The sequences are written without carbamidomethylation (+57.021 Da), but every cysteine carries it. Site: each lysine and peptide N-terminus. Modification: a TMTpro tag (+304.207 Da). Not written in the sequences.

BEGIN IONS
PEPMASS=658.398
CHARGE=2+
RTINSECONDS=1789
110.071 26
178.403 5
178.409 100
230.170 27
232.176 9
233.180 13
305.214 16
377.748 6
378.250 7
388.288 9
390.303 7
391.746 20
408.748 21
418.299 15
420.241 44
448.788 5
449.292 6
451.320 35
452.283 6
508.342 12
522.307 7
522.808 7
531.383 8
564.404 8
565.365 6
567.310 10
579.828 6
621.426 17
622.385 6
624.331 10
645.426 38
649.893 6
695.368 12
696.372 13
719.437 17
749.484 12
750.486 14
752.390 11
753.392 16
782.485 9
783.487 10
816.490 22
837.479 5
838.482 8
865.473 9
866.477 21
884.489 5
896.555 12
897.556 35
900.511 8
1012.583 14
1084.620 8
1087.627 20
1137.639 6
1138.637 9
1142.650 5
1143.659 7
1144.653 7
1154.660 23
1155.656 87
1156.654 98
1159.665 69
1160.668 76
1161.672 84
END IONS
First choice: DFGAGLK, almost certain
Monoisotopic mass: 1314.7793 Da
Intensity explained: 16%
Bonds covered: 6 of 6
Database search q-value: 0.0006
Order not shown by the fragments: none
Fragment annotation: 305.21 tag ion, 420.24 b1, 451.32 y1, 564.40 y2, 567.31 b2, 621.43 y3, 624.33 b3, 695.37 b4, 749.48 y5, 752.39 b5, 837.48 a6, 865.47 b6, 896.56 y6

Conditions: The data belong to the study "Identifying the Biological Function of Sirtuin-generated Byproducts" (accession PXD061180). In terms of species, the sample is from Homo sapiens. Sample details: strain: HCT116; material: cell lysate; extract: soluble fraction after 48-58 °C heat gradient; multiplexed treatments: water control, O-acetyl-ADP-ribose, ADP-ribose, nicotinamide, NAD, AMP (1 mM each). Proteolytic enzyme: trypsin. Acquisition: HCD on Orbitrap Fusion Lumos.